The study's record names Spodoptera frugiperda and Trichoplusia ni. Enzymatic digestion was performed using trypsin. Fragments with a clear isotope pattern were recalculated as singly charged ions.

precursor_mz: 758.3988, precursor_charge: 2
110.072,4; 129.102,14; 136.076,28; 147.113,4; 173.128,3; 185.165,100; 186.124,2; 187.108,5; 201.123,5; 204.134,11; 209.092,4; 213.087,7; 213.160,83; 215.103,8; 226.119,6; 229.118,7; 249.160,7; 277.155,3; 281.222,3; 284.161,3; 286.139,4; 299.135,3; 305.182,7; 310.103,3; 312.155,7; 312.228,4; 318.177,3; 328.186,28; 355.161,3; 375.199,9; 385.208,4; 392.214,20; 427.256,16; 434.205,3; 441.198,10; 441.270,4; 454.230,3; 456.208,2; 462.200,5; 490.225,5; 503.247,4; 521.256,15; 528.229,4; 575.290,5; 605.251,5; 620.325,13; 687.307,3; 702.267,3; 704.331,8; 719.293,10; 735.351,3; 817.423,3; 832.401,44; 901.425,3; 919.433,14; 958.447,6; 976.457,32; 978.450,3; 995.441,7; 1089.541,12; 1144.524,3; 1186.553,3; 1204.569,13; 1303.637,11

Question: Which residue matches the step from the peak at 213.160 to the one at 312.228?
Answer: Between the peaks lies a gap of 99.068, matching valine (V), for which the residue mass is 99.068.

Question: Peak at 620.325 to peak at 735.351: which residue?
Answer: The gap is 115.026, which matches aspartate (D), residue mass 115.027.

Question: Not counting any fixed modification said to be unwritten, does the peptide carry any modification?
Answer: No reportable modification.

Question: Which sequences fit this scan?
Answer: VIVDLGSPDVESTGK (confidence 0.99)

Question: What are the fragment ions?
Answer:
129.102 y1-H2O
147.113 y1
185.165 a2
186.124 y2-H2O
187.108 y2-NH3
201.123 DL-CO internal
204.134 y2
213.087 PD internal
213.160 b2
215.103 VD internal
229.118 DL internal
286.139 DLG internal
305.182 y3
312.155 PDV internal
312.228 b3
328.186 IVD internal
385.208 VDLG internal
392.214 y4
427.256 b4
441.198 PDVE internal
441.270 IVDL internal
503.247 y5-H2O
521.256 y5
528.229 PDVES internal
620.325 y6
735.351 y7
832.401 y8
901.425 y9-H2O
919.433 y9
958.447 y10-H2O
976.457 y10
1089.541 y11
1186.553 y12-H2O
1204.569 y12
1303.637 y13

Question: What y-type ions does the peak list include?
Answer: y1, y2, y3, y4, y5, y6, y7, y8, y9, y10, y11, y12 and y13.

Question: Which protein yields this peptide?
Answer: SFRICE_000344 (LOC118277855, A0A2H1WPP5, Spodoptera frugiperda), residues 183 to 197.

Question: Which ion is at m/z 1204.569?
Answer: m/z 1204.569 is y12: the last 12 residues (DLGSPDVESTGK), charge 1+.